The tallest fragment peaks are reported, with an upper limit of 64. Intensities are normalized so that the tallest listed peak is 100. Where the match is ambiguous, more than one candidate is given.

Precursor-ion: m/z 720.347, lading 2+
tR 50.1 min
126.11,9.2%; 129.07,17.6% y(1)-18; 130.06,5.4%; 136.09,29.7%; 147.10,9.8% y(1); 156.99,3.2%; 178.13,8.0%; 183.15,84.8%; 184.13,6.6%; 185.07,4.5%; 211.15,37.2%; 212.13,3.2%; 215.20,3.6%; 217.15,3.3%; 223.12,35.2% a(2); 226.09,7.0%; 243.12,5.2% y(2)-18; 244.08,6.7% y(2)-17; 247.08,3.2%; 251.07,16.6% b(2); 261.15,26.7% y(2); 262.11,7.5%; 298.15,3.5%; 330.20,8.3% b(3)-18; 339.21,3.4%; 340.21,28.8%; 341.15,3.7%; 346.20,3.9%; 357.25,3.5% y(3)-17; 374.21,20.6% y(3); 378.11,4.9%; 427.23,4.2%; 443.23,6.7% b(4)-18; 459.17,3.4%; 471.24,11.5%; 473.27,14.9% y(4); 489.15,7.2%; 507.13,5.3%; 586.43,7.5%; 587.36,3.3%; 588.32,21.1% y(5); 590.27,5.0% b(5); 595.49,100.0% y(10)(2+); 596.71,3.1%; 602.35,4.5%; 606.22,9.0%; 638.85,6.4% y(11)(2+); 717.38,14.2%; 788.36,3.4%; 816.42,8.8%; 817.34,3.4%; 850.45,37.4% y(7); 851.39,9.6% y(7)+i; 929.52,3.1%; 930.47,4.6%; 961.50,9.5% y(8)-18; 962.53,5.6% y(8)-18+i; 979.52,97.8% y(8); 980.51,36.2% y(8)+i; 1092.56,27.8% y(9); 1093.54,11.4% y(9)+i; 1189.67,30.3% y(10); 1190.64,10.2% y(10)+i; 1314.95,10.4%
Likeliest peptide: YSPIEMMDVLNK (99%)
Chemical formula: C63H102N14O20S2; Explained intensity: 61%; Organism: Ruminiclostridium cellulolyticum; Measured neutral mass: 1438.679 Da

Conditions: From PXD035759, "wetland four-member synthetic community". The sample: organism: Ruminiclostridium cellulolyticum + Desulfovibrio vulgaris + Methanospirillum hungatei + Methanosaeta concilii; strain: H10 + Hildenborough + JF-1 + GP6; material: cells (quad-culture cell pellet); medium: modified VM medium with 10 g/L cellulose. The protease used was trypsin. The instrument in this experiment was LTQ Orbitrap Elite; ions were fragmented by HCD. The fragment scans are low resolution (about ±0.5 m/z).